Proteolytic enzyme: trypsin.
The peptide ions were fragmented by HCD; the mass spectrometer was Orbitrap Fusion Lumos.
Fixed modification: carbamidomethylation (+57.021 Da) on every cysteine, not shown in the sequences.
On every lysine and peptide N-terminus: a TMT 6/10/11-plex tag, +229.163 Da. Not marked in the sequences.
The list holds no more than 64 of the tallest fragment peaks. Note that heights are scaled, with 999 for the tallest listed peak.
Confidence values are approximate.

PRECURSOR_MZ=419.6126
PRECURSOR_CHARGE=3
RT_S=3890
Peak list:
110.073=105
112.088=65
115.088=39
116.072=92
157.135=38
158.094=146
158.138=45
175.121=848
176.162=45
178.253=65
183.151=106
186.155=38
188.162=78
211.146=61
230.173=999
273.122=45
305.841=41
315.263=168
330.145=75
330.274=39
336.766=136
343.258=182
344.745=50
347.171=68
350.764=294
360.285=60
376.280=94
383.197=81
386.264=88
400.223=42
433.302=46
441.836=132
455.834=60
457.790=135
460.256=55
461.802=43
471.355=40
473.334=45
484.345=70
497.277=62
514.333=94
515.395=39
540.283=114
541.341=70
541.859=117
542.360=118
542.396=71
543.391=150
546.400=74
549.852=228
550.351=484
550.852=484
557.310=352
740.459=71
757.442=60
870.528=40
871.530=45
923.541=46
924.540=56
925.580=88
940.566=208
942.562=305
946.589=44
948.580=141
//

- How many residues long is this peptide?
  It has 7 residues.

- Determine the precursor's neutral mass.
  Computed: 1255.816 Da. Method: (m/z − 1.00728) × 3.

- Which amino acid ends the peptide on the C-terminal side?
  Residue: arginine (R).

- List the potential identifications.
  IKPLGDR
Certainty: confident

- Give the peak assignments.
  [(112.088, "R-NH3 immonium"), (158.094, "y1-NH3"), (175.121, "y1"), (230.173, "whole tag"), (273.122, "y2-NH3"), (315.263, "a1"), (330.145, "y3-NH3"), (343.258, "b1"), (347.171, "y3"), (350.764, "b2^2"), (383.197, "int. PLGD"), (455.834, "b4^2"), (457.790, "y6^2"), (460.256, "y4"), (484.345, "b5^2"), (540.283, "y5-NH3"), (541.859, "b6^2"), (542.360, "b6^2 13C"), (557.310, "y5")]

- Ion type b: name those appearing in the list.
  b1, b2, b4, b5 and b6.

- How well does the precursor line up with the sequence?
  Referenced to the computed m/z of 419.6079, the error is +11.3 ppm.